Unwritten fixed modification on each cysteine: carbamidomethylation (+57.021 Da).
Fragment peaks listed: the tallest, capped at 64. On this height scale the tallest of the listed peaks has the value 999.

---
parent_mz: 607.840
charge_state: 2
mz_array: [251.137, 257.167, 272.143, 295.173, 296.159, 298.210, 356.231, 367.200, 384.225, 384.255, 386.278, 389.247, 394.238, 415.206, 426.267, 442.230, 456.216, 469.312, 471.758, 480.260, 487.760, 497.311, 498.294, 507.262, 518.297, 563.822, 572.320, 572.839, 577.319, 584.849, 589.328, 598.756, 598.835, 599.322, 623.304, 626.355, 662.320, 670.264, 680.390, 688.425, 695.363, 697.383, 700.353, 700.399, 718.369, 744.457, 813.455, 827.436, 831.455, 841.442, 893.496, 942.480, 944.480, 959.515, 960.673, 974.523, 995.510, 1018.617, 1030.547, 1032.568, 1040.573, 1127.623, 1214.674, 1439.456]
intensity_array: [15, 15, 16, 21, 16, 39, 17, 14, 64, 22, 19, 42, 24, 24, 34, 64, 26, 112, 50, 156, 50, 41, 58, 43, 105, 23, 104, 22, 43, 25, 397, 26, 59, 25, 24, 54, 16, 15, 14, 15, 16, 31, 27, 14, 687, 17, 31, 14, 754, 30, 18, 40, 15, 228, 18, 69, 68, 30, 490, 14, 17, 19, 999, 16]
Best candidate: ALAQLEAEK[hydroxyisobutyryl]R, probability 90%
Mods: hydroxyisobutyrylation on K9; Share of listed intensity explained: 83%; Bonds covered: 9 of 9; Taxon: Mus musculus; Order not fixed by the main ion series: none
Peaks accounted for: prec = 1214.674, y6 = 831.455, y5 = 718.369, y8 = 1030.547, y4 = 589.328, y7 = 959.515, y7 2+ = 480.260, a5 = 469.312, y3 = 518.297, y9 2+ = 572.320, b4 = 384.225, internal-AQLE = 442.230, prec-H2O 2+ = 598.835, b6 = 626.355, y8-NH3 2+ = 507.262, y2 = 389.247, b5 = 497.311, y7-NH3 = 942.480, internal-LAQL = 426.267, y6-H2O = 813.455, b7 = 697.383, y5-H2O = 700.353, prec-NH3 2+ = 599.322, b9 = 1040.573, a4 = 356.231, b4-NH3 = 367.200

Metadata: Source organism: Mus musculus. Sample conditions: material: kidney. Digestion of the proteins employed trypsin. Instrument: timsTOF Pro. Charge deconvolution was applied to those fragments whose charge was readable.